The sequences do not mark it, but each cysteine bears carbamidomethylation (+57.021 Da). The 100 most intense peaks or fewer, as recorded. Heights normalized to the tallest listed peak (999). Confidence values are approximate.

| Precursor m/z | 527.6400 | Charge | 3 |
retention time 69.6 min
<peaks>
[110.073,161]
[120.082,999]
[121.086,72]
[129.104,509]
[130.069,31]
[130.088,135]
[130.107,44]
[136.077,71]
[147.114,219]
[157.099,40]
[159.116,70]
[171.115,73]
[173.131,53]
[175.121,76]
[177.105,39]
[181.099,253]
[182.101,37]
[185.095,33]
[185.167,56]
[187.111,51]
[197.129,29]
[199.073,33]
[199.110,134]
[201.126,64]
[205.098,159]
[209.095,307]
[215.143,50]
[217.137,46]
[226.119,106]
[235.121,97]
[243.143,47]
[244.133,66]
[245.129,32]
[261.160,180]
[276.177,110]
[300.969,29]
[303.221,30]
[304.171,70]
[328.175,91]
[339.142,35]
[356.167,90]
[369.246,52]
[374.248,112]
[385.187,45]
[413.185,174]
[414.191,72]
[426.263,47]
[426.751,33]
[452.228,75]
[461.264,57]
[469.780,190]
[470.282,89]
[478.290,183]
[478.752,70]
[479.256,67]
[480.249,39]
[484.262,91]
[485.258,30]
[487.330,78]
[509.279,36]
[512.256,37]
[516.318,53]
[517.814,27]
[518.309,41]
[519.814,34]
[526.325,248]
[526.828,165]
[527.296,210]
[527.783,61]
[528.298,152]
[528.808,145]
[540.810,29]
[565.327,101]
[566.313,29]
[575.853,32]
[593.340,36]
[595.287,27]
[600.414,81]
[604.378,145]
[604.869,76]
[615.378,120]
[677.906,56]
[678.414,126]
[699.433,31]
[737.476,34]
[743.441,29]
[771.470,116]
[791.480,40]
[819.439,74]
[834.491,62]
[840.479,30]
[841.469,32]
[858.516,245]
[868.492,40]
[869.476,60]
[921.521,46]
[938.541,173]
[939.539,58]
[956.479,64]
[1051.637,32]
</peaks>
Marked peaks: y1 +K = 147.114, y2 +N = 261.160, y3 +L = 374.248, y4 +I = 487.330, y5 +L = 600.414, y6 +H = 737.476, y7(2+) +N = 426.263, y8(2+) +S = 469.780, y9 +I = 1051.637, y10(2+) +V = 575.853, y12(2+) +FG = 677.906, y1-18 = 129.104, y1-17 = 130.088, y2-17 = 244.133, y7-17 = 834.491, y8-17 = 921.521, y8-17(2+) = 461.264, y9-17(2+) = 517.814, b2-18 = 209.095, b3-18 = 356.167, b4-18 = 413.185, b5-18 = 512.256, a2 = 199.110, int GV = 157.099, int IS-28 = 173.131, int FG-28 = 177.105, int IS = 201.126, int FG = 205.098, int PF-28 = 217.137, int PF = 245.129, int FGV = 304.171, int ISNH = 452.228, immonium H = 110.073, immonium F = 120.082, immonium F iso1 = 121.086, y1-18 iso1 = 130.107, b4-18 iso1 = 414.191, y8(2+) iso1 = 470.282
Suggested sequence: EPFGVISNHLILNK (near certain)
Modifications: none | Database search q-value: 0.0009 | Observed mass: 1579.898 Da | Residues whose order the peaks leave open: E1-P2, F3-G4

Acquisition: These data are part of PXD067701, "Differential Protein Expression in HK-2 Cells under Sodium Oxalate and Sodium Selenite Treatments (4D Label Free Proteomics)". Organism: Homo sapiens. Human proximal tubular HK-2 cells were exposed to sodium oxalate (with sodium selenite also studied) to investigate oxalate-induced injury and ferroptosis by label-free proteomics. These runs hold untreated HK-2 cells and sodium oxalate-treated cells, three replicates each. Sample conditions: strain: HK-2; material: cells; treatment: sodium oxalate. Proteins were proteolysed with trypsin. The measurements used Q Exactive as the mass spectrometer and HCD for fragmentation.